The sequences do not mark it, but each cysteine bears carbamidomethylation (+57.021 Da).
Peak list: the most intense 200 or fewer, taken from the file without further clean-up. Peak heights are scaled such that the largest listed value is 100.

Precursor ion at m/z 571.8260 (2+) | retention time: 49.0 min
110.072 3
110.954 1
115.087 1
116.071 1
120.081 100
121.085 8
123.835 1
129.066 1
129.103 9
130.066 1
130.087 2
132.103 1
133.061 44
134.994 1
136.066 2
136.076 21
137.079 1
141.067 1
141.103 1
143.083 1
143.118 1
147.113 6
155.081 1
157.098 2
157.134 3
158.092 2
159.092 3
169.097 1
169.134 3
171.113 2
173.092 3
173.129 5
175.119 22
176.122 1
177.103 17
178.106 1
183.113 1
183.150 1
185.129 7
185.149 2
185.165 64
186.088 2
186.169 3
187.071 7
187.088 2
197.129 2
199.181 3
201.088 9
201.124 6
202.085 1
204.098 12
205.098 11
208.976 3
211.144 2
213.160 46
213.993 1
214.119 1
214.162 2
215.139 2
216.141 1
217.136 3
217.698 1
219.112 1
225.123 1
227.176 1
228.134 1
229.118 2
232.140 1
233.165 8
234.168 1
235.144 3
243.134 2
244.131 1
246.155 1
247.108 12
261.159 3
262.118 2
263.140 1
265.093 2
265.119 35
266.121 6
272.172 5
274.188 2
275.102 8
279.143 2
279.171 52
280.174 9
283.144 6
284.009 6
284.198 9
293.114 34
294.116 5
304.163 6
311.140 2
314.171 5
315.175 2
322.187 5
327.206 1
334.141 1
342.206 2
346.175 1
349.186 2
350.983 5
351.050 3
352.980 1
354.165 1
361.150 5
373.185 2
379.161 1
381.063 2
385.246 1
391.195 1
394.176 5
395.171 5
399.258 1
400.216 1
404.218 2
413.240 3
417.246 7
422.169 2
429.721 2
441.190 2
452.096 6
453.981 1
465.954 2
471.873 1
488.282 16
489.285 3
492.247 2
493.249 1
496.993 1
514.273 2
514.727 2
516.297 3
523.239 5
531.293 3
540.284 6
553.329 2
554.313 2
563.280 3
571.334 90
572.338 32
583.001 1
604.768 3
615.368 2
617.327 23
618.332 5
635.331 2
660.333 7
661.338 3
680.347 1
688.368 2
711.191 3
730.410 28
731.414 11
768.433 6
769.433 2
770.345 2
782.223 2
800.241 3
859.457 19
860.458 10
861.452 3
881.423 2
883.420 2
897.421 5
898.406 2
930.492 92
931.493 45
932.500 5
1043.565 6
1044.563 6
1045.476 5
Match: VLAELEALER (99%)
PTMs: none; Cleavages seen: 9 of 9; Protein: Phosphoenolpyruvate carboxykinase [GTP], mitochondrial (PCK2, Q16822); Protein positions: 626-635; Species: Homo sapiens; Measured neutral mass: 1141.637 Da; Residues whose order the peaks leave open: none
Labelled peaks:
158.092	y1-NH3
175.119	y1
176.122	y1 isotope
185.165	a2
186.169	a2 isotope
213.160	b2
214.162	b2 isotope
284.198	b3
304.163	y2
314.171	LAE internal
315.175	LAE internal isotope
385.246	a4
400.216	y3-NH3
413.240	b4
417.246	y3
488.282	y4
489.285	y4 isotope
617.327	y5
618.332	y5 isotope
730.410	y6
731.414	y6 isotope
859.457	y7
860.458	y7 isotope
930.492	y8
931.493	y8 isotope
932.500	y8 2nd isotope
1043.565	y9
1044.563	y9 isotope

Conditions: The sample comes from Homo sapiens. Precursor fragmentation: HCD.